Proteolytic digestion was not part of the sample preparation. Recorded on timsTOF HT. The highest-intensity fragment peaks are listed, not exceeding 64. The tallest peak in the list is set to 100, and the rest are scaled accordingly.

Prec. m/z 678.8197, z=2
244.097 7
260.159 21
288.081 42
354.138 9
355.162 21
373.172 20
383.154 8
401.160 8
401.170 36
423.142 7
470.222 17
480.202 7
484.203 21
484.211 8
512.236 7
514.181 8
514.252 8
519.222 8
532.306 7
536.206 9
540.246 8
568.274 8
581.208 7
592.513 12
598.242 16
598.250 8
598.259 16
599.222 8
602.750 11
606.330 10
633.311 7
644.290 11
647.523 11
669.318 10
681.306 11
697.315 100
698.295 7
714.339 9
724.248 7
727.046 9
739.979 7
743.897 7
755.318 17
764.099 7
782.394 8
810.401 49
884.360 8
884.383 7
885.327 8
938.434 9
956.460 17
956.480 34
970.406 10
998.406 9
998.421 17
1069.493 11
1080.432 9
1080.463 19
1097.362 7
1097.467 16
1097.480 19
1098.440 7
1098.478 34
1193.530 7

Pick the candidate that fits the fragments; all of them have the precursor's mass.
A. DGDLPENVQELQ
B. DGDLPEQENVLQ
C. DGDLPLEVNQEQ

Candidate B, DGDLPEQENVLQ.

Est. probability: 99%
Annotated peaks: int PEQENV at 697.315, b3 at 288.081, b4 at 401.170, int PEQ at 355.162, y2 at 260.159, int PEQE at 484.203, a4 at 373.172, b10 at 1097.480, b10-NH3 at 1080.463, y8 at 956.460, b7 at 755.318, int PEQEN at 598.242, a9 at 970.406, b9 at 998.406, b4-H2O at 383.154, b8 at 884.360, b5-H2O at 480.202, b11-NH3 at 1193.530